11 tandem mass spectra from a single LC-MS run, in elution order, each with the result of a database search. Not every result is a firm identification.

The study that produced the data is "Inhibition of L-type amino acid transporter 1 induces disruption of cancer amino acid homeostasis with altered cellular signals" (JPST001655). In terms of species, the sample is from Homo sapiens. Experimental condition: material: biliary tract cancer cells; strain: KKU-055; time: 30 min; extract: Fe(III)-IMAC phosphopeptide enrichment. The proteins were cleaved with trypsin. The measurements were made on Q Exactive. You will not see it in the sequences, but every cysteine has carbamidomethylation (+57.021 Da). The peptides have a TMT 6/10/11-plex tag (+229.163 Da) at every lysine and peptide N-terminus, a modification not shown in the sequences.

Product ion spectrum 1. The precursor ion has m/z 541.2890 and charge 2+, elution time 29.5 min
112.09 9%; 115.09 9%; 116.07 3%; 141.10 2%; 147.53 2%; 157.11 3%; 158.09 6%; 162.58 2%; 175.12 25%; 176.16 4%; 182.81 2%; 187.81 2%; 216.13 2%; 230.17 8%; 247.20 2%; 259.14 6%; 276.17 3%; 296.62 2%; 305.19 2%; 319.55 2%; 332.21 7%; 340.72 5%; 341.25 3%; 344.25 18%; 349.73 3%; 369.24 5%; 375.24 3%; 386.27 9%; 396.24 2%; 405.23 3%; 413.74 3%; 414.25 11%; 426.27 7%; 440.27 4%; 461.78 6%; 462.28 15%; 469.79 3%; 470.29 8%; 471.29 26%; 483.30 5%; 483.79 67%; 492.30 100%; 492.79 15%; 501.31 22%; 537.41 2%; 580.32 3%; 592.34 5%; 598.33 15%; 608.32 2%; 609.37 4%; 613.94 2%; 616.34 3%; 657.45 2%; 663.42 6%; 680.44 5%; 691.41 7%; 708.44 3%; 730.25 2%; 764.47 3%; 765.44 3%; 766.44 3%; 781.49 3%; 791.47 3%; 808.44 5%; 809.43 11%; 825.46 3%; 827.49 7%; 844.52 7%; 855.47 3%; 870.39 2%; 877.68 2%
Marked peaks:
175.12,y1 +R
276.17,y2 +T
375.24,y3 +V
386.27,b1 +R
157.11,y1-H2O
158.09,y1-NH3
259.14,y2-NH3
598.33,y6-H3PO4
426.27,b2-NH3
609.37,b4-H3PO4
305.19,b4-H3PO4²⁺
708.44,b5-H3PO4
492.30,prec-H3PO4²⁺
112.09,imm. R-NH3
230.17,intact tag
Likeliest peptide: RGPS(ph)VTR (95%)
Calculated mass: 1080.5644 Da
Precursor error: -0.9 ppm
Intensity explained: 36%
Bond coverage: 4 of 6

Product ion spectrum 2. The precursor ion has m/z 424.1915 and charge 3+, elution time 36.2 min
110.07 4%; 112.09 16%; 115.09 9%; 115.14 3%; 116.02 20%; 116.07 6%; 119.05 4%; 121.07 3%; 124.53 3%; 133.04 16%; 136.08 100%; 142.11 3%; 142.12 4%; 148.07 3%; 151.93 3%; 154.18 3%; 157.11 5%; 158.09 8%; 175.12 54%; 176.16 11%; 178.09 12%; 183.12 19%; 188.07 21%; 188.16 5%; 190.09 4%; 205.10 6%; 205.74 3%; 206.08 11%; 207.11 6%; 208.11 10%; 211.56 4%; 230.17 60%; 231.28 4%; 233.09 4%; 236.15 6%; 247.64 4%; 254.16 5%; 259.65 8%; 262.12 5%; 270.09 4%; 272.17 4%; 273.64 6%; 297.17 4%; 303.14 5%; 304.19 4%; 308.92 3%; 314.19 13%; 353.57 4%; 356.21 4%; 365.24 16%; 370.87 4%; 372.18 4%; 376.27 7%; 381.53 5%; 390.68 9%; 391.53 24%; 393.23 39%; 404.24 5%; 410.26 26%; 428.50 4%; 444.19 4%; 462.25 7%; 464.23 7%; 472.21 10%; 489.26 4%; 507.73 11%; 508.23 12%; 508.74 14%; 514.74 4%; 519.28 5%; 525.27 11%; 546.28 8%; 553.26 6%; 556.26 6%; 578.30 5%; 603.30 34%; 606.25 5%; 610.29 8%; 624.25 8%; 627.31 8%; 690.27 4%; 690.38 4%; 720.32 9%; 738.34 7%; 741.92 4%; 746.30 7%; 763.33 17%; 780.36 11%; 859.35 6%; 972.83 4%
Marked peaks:
175.12,y1 +R
247.64,y3²⁺ +YR
393.23,b1 +Y
553.26,b2 +C
610.29,b3 +G
157.11,y1-H2O
158.09,y1-NH3
314.19,y2-NH3
780.36,y6-H3PO4
390.68,y6-H3PO4²⁺
365.24,a1
525.27,a2
391.53,prec-H3PO4³⁺
112.09,imm. R-NH3
133.04,imm. C(cam)
136.08,imm. Y
230.17,intact tag
Likeliest peptide: YCGS(ph)YRR (90%)
Calculated mass: 1269.5528 Da
Precursor error: -0.1 ppm
Intensity explained: 43%
Bond coverage: 5 of 6

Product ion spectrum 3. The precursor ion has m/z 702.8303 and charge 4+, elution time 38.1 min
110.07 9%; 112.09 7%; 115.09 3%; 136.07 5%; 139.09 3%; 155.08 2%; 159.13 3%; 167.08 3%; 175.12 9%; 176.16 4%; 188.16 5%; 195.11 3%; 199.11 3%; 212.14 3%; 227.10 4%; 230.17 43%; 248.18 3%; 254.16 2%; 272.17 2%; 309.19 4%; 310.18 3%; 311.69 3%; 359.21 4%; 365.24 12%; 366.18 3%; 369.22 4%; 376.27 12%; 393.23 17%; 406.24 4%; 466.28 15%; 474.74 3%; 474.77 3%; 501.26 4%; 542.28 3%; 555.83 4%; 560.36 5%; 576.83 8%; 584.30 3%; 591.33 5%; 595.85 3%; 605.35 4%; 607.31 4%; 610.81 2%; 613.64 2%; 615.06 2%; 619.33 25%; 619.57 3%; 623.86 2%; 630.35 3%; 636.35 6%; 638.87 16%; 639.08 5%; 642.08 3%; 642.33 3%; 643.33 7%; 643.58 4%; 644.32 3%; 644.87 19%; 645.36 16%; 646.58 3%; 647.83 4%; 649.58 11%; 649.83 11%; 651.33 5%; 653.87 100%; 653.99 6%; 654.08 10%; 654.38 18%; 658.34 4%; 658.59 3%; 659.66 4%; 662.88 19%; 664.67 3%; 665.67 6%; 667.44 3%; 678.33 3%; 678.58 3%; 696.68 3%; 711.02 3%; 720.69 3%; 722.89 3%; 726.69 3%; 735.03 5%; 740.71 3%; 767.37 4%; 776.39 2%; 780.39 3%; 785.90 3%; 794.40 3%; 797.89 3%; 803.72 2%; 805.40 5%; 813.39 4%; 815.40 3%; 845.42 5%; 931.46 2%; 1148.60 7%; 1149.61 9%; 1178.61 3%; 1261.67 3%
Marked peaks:
175.12,y1 +R
272.17,y2 +P
369.22,y3 +P
466.28,y4 +P
311.69,y5²⁺ +R
610.81,y11²⁺
393.23,b1 +Y
619.33,b3 +PE
845.42,b5 +PE
501.26,b6²⁺ +R
254.16,y2-H2O
605.35,y5-NH3
584.30,b8-H3PO4²⁺
365.24,a1
591.33,a3
678.33,prec-H3PO4⁴⁺
110.07,imm. H
112.09,imm. R-NH3
136.07,imm. Y
230.17,intact tag
678.58,prec-H3PO4⁴⁺ iso1
Likeliest peptide: YPEPERPS(ph)S(ph)RASHSSERPPPR (30%); or YPEPERPS(ph)SRASHS(ph)SERPPPR (10%); or YPEPERPS(ph)SRASHSS(ph)ERPPPR (10%); or YPEPERPS(ph)SRAS(ph)HSSERPPPR (10%)
The doubt is over which residue is modified.

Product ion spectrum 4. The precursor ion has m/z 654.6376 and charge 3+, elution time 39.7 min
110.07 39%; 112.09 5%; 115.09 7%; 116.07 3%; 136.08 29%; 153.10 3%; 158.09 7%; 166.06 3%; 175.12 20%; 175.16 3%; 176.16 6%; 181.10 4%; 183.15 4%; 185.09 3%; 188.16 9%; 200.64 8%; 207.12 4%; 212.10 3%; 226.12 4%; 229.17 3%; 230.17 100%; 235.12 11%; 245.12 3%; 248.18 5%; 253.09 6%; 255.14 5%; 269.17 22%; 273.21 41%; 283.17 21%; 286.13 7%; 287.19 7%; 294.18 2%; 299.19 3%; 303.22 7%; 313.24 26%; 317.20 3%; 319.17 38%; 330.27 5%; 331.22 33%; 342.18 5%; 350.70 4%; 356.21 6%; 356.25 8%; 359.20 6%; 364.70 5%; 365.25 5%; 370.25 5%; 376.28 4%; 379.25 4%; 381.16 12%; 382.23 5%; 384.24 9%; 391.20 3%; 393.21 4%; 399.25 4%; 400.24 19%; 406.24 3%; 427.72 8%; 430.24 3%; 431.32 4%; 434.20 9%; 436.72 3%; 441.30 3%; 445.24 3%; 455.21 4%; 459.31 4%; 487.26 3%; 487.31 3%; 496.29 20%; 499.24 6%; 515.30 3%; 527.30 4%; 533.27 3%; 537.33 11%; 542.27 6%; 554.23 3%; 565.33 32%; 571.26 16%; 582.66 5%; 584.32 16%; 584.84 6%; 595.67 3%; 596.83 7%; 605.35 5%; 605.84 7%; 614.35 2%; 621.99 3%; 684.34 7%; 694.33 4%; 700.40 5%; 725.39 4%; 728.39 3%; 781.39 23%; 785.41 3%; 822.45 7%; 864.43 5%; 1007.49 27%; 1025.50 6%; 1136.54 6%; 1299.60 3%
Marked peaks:
175.12,y1 +R
319.17,y3 +GS
434.20,y4 +D
571.26,y5 +H
286.13,y5²⁺
684.34,y6 +L
781.39,y7 +P
391.20,y7²⁺
331.22,b1 +T
565.33,b3 +PH
283.17,b3²⁺
728.39,b4 +Y
364.70,b4²⁺
785.41,b5 +G
393.21,b5²⁺
436.72,b6²⁺ +S
158.09,y1-NH3
245.12,y2-NH3
554.23,y5-NH3
864.43,y8-H3PO4
1136.54,y11-H3PO4
1299.60,y12-H3PO4
427.72,b6-H2O²⁺
542.27,b8-H3PO4²⁺
303.22,a1
537.33,a3
700.40,a4
110.07,imm. H
112.09,imm. R-NH3
136.08,imm. Y
230.17,intact tag
Likeliest peptide: TPHYGSQT(ph)PLHDGSR (80%); or TPHYGS(ph)QTPLHDGSR (15%)
The doubt is over which residue is modified.

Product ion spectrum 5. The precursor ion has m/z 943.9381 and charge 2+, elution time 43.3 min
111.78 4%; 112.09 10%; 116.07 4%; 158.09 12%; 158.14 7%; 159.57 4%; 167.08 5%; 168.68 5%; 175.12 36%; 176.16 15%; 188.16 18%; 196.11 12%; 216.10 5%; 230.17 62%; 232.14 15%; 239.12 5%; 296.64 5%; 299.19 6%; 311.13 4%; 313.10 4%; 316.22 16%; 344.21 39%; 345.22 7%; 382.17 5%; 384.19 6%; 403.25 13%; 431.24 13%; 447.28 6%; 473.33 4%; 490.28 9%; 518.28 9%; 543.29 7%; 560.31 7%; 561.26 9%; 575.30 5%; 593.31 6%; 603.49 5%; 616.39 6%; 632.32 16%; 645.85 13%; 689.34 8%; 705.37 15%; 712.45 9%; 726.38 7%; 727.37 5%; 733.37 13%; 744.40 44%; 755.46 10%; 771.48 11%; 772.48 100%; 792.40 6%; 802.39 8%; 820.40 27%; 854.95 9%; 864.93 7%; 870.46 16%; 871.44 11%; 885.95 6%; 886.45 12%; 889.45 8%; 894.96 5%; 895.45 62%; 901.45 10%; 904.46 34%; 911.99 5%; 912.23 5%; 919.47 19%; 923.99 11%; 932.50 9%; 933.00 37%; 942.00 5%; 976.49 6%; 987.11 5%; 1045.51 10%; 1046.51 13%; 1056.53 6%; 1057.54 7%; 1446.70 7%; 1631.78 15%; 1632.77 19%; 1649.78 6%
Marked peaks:
175.12,y1 +R
232.14,y2 +G
345.22,y3 +I
560.31,y5 +NT
744.40,y7 +PS
344.21,b1 +N
431.24,b2 +S
518.28,b3 +S
632.32,b4 +N
733.37,b5 +T
820.40,b6 +S
919.47,b7 +V
976.49,b8 +G
158.09,y1-NH3
543.29,y5-NH3
726.38,y7-H2O
727.37,y7-NH3
1056.53,y11-H3PO4
802.39,b6-H2O
901.45,b7-H2O
1045.51,b9-H3PO4
316.22,a1
403.25,a2
490.28,a3
705.37,a5
792.40,a6
894.96,prec-H3PO4²⁺
112.09,imm. R-NH3
230.17,intact tag
1046.51,b9-H3PO4 iso1
1057.54,y11-H3PO4 iso1
Likeliest peptide: NSSNTSVGS(ph)PSNTIGR (90%)
Calculated mass: 1885.8734 Da
Precursor error: -6.2 ppm
Intensity explained: 44%
Bond coverage: 13 of 15

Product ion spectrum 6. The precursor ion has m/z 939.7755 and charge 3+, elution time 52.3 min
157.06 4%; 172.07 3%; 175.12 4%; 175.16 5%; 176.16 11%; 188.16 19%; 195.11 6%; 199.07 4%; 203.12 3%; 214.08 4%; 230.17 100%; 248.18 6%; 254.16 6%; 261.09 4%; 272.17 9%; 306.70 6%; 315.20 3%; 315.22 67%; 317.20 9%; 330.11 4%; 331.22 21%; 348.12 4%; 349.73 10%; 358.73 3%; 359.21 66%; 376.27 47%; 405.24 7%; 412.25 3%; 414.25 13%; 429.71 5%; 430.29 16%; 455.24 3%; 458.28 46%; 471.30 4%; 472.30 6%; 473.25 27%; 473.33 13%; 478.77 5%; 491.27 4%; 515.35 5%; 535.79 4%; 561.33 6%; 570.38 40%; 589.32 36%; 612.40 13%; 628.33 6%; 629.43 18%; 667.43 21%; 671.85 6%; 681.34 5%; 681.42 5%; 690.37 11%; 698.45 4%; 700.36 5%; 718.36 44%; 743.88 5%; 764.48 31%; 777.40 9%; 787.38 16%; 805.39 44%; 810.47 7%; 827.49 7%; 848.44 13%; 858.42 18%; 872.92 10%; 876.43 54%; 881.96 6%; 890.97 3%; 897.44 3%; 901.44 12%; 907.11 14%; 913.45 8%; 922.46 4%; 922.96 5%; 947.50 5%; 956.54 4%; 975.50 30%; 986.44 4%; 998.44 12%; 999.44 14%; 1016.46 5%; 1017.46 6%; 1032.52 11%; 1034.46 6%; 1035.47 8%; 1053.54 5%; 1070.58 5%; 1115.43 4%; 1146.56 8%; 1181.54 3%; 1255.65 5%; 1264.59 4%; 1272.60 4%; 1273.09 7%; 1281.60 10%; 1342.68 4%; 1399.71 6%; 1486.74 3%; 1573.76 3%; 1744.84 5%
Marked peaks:
376.27,y1 +K
629.43,y3 +PR
315.22,y3²⁺
359.21,b1 +E
458.28,b2 +V
589.32,b3 +M
718.36,b4 +E
805.39,b5 +S
876.43,b6 +A
975.50,b7 +V
1032.52,b8 +G
1146.56,b9 +N
515.35,y2-NH3
612.40,y3-NH3
306.70,y3-NH3²⁺
698.45,y4-H3PO4
349.73,y4-H3PO4²⁺
827.49,y5-H3PO4
414.25,y5-H3PO4²⁺
956.54,y6-H3PO4
478.77,y6-H3PO4²⁺
1070.58,y7-H3PO4
535.79,y7-H3PO4²⁺
1255.65,y9-H3PO4
628.33,y9-H3PO4²⁺
1342.68,y10-H3PO4
671.85,y10-H3PO4²⁺
1399.71,y11-H3PO4
1486.74,y12-H3PO4
743.88,y12-H3PO4²⁺
1573.76,y13-H3PO4
1744.84,y15-H3PO4
872.92,y15-H3PO4²⁺
922.46,y16-H3PO4²⁺
998.44,y17-NH3²⁺
700.36,b4-H2O
787.38,b5-H2O
858.42,b6-H2O
331.22,a1
430.29,a2
561.33,a3
690.37,a4
777.40,a5
848.44,a6
947.50,a7
907.11,prec-H3PO4³⁺
172.07,int. GN
254.16,int. PR
261.09,int. ME
330.11,int. MES-H2O
348.12,int. MES
230.17,intact tag
922.96,y16-H3PO4²⁺ iso1
Likeliest peptide: EVMESAVGNSSGSGQNEES(ph)PRK (99%)
Calculated mass: 2816.3054 Da
Precursor error: -0.2 ppm
Intensity explained: 70%
Bond coverage: 11 of 21

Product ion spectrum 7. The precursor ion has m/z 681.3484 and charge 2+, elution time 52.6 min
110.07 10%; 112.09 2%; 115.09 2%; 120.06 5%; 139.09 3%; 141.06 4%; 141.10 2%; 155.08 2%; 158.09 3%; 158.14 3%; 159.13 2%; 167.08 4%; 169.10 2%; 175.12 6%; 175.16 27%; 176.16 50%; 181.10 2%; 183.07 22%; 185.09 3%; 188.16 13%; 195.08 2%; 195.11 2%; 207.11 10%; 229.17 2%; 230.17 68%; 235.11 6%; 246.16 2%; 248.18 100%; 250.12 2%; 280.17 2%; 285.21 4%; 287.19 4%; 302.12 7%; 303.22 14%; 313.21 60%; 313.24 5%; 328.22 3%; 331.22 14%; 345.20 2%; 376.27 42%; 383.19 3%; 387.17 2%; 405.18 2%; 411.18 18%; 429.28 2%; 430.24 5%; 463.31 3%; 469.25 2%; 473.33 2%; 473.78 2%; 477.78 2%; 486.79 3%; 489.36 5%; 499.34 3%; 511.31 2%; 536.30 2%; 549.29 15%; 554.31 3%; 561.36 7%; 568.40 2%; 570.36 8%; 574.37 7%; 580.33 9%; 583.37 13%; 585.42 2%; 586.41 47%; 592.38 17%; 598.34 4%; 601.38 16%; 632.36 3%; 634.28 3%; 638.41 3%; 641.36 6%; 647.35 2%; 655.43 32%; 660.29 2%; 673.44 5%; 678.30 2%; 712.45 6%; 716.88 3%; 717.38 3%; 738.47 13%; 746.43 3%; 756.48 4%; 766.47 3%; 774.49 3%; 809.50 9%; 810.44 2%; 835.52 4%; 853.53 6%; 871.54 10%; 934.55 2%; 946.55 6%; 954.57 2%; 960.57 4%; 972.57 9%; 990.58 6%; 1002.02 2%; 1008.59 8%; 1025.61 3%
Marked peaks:
376.27,y1 +K
489.36,y2 +L
586.41,y3 +P
411.18,b1 +T(ph)
568.40,y3-H2O
655.43,y4-H3PO4
328.22,y4-H3PO4²⁺
756.48,y5-H3PO4
853.53,y6-H3PO4
511.31,b3-H3PO4
678.30,b4-H3PO4
383.19,a1
632.36,prec-H3PO4²⁺
230.17,intact tag
Likeliest peptide: T(ph)PTS(ph)PLK (85%); or T(ph)PT(ph)SPIK (10%)
Calculated mass: 1360.6810 Da
Precursor error: +0.9 ppm
Intensity explained: 27%
Bond coverage: 4 of 6

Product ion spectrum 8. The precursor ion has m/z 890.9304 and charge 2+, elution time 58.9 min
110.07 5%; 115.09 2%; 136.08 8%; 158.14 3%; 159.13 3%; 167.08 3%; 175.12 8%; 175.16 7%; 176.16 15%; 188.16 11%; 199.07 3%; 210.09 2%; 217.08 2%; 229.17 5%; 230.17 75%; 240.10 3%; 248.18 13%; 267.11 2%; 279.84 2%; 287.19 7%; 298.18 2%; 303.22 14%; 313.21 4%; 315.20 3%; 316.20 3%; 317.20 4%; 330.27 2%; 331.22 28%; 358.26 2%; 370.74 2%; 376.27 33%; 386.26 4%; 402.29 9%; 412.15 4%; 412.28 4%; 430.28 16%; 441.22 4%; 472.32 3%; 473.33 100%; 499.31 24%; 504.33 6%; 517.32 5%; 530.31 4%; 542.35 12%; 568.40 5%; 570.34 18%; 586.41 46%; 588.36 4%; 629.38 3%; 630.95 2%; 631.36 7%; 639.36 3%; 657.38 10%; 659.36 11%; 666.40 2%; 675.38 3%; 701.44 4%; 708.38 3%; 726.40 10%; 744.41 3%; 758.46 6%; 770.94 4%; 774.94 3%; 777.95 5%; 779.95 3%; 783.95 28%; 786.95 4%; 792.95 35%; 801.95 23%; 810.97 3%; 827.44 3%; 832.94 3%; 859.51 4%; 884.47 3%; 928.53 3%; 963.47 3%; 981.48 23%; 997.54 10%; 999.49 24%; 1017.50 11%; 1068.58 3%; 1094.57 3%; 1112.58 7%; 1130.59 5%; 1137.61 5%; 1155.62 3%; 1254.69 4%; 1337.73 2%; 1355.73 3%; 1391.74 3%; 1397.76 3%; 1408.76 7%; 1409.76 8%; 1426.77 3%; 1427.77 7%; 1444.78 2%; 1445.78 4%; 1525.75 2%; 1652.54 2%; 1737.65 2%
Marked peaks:
376.27,y1 +K
473.33,y2 +P
586.41,y3 +L
701.44,y4 +D
758.46,y5 +G
859.51,y6 +T
331.22,b1 +T
430.28,b2 +V
517.32,b3 +S
588.36,b4 +A
358.26,y1-H2O
568.40,y3-H2O
928.53,y7-H3PO4
412.28,b2-H2O
499.31,b3-H2O
570.34,b4-H2O
657.38,b5-H3PO4
303.22,a1
402.29,a2
230.17,intact tag
Likeliest peptide: TVSAS(ph)S(ph)TGDLPK (70%); or TVSAS(ph)ST(ph)GDLPK (20%); or TVSASS(ph)T(ph)GDLPK (5%)
The doubt is over which residue is modified.

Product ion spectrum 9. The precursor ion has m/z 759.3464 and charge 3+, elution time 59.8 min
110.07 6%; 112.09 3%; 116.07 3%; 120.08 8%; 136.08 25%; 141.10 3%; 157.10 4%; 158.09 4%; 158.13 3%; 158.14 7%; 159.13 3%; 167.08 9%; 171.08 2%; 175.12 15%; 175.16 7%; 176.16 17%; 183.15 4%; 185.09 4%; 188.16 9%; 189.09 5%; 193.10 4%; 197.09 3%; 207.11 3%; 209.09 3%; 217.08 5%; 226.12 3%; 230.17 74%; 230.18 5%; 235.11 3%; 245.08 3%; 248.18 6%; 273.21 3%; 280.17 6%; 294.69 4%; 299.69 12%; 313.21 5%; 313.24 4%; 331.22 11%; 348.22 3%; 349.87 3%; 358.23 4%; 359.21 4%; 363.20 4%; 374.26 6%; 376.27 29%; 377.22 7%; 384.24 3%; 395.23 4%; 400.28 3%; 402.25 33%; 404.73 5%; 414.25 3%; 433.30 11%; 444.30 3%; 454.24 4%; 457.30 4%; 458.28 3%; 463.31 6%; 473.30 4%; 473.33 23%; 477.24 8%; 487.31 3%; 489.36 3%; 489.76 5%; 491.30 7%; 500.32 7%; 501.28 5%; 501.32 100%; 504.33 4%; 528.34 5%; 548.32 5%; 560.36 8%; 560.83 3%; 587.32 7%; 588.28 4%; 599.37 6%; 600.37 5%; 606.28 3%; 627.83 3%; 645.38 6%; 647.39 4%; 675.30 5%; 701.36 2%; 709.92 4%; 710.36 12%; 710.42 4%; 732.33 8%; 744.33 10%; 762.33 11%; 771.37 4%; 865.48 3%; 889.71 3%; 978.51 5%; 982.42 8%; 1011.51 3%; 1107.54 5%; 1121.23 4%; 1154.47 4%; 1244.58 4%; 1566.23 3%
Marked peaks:
175.12,y1 +R
363.20,y3 +TS
477.24,y4 +N
606.28,y5 +E
331.22,b1 +T
402.25,b2 +A
501.32,b3 +V
158.09,y1-NH3
588.28,y5-H2O
675.30,y6-H3PO4
762.33,y7-H3PO4
982.42,y9-H3PO4
1154.47,y11-H3PO4
384.24,b2-H2O
374.26,a2
473.33,a3
395.23,int. PPLS
112.09,imm. R-NH3
136.08,imm. Y
230.17,intact tag
Likeliest peptide: TAVPPLSEGDGYSS(ph)ENTSR (90%); or TAVPPLSEGDGYS(ph)SENTSR (10%)
The doubt is over which residue is modified.
Calculated mass: 2275.0208 Da
Precursor error: -1.5 ppm
Intensity explained: 46%
Bond coverage: 7 of 18

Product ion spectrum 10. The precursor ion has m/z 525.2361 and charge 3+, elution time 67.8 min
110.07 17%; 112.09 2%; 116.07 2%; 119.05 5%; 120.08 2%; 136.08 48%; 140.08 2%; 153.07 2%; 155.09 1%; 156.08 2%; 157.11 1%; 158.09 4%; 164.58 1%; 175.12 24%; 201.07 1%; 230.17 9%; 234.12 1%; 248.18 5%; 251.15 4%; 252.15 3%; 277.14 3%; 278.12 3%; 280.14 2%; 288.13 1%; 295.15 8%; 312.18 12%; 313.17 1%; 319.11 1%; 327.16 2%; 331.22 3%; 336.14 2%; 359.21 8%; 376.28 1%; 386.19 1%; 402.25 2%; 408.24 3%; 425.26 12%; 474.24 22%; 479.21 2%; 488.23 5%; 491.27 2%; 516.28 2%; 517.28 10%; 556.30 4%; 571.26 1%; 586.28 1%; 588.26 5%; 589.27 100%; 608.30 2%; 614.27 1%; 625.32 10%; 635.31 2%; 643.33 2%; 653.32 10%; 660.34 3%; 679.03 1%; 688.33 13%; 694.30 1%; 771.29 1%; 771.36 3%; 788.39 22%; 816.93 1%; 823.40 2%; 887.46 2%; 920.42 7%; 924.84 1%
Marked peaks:
175.12,y1 +R
312.18,y2 +H
425.26,y3 +L
556.30,y4 +M
359.21,b1 +E
474.24,b2 +D
589.27,b3 +D
688.33,b4 +V
157.11,y1-H2O
158.09,y1-NH3
295.15,y2-NH3
408.24,y3-NH3
625.32,y5-H3PO4
313.17,y5-H3PO4²⁺
788.39,y6-H3PO4
887.46,y7-H3PO4
571.26,b3-H2O
920.42,b6-H3PO4
331.22,a1
660.34,a4
251.15,int. LH
110.07,imm. H
112.09,imm. R-NH3
136.08,imm. Y
230.17,intact tag
Likeliest peptide: EDDVYS(ph)MLHR (99%)
Calculated mass: 1572.6846 Da
Precursor error: +1.2 ppm
Intensity explained: 77%
Bond coverage: 8 of 9

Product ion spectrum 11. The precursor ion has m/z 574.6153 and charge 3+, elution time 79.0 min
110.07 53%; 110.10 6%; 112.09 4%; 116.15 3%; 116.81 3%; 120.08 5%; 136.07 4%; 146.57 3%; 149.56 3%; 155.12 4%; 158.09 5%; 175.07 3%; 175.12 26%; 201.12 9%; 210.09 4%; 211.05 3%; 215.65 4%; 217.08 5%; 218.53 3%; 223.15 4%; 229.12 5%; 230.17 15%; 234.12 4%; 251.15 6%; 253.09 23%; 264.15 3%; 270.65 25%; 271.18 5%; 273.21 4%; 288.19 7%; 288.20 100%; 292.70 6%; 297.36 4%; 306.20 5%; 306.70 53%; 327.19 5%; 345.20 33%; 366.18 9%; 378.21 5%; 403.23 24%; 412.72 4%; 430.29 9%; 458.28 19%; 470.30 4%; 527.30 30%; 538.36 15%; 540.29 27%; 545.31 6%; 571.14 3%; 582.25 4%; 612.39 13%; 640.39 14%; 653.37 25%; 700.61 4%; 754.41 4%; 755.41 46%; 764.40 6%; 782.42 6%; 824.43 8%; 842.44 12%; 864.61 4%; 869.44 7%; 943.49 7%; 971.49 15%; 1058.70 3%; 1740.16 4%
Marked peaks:
175.12,y1 +R
288.20,y2 +L
403.23,y3 +D
540.29,y4 +H
270.65,y4²⁺
653.37,y5 +L
327.19,y5²⁺
782.42,y6 +E
869.44,y7 +S
345.20,b1 +D
458.28,b2 +I
158.09,y1-NH3
271.18,y2-NH3
764.40,y6-H2O
527.30,b3-H3PO4
640.39,b4-H3PO4
755.41,b5-H3PO4
842.44,b6-H3PO4
971.49,b7-H3PO4
430.29,a2
201.12,int. LD-CO
217.08,int. SE
223.15,int. LH-CO
229.12,int. LD
251.15,int. LH
253.09,int. HD
366.18,int. LHD
110.07,imm. H
112.09,imm. R-NH3
230.17,intact tag
Likeliest peptide: DIS(ph)LDSELHDLR (99%)
Calculated mass: 1720.8236 Da
Precursor error: +0.3 ppm
Intensity explained: 72%
Bond coverage: 9 of 11